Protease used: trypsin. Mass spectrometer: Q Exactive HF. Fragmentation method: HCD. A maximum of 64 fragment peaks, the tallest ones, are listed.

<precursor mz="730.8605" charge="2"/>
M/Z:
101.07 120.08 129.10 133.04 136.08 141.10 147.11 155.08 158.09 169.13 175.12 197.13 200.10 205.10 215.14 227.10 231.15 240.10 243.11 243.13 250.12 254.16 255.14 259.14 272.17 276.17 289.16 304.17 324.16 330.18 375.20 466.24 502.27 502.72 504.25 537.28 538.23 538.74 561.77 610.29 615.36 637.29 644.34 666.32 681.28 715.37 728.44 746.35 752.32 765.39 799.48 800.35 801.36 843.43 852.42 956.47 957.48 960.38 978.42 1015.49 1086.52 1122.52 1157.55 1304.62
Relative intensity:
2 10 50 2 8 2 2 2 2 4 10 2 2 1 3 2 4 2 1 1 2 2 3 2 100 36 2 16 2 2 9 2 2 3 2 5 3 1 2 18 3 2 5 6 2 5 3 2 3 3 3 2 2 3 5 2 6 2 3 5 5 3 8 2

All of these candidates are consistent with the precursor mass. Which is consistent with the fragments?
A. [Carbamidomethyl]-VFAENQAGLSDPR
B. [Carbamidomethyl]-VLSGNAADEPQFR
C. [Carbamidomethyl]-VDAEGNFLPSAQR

A
How many b and y ions match? 13 for A, 2 for B and 2 for C.

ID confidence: fairly high
Assignments:
101.07	immonium Q
120.08	immonium F
129.10	a1
158.09	y1-NH3
175.12	y1
200.10	QA internal
243.11	NQ internal
254.16	y2-H2O
255.14	y2-NH3
272.17	y2
276.17	a2
304.17	b2
375.20	b3
504.25	b4
644.34	y6
715.37	y7
746.35	b6
843.43	y8
957.48	y9
1086.52	y10
1157.55	y11
1304.62	y12